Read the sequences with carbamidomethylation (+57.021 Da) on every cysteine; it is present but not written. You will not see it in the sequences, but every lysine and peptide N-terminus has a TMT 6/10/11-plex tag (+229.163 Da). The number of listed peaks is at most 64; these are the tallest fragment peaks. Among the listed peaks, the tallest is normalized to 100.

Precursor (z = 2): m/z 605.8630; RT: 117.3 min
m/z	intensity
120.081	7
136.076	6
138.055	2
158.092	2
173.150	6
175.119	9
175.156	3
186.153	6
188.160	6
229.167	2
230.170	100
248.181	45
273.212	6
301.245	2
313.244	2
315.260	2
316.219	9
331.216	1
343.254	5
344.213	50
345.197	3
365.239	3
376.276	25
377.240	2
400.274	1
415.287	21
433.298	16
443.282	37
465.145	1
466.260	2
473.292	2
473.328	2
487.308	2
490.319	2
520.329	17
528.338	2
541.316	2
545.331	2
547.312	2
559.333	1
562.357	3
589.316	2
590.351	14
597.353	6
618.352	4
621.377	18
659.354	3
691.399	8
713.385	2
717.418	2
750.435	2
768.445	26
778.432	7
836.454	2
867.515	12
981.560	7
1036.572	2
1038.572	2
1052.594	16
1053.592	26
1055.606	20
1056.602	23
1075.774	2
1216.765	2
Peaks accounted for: 376.276 y(1); 433.298 y(2); 520.329 y(3); 621.377 y(4); 768.445 y(5); 867.515 y(6); 344.213 b(1); 443.282 b(2); 590.351 b(3); 691.399 b(4); 778.432 b(5); 750.435 y(5)-H2O; 316.219 a(1); 415.287 a(2); 562.357 a(3); 597.353 prec-NH3²⁺; 120.081 immonium F; 230.170 intact tag
Ranking:
1. NVFTSGK	high, 99%
PTMs: only the fixed ones
Formula: C49[13C]8H93N11[15N]2O15
Monoisotopic mass: 1209.7123 Da
Matched intensity: 61%
Bonds covered: 6 of 6
Protein's organism: Homo sapiens
Stretches of unproven order: none

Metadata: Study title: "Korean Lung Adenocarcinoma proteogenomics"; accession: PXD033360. The sample analysed here came from Homo sapiens. Protease for the digest: trypsin. Acquisition details: instrument Q Exactive, fragmentation HCD.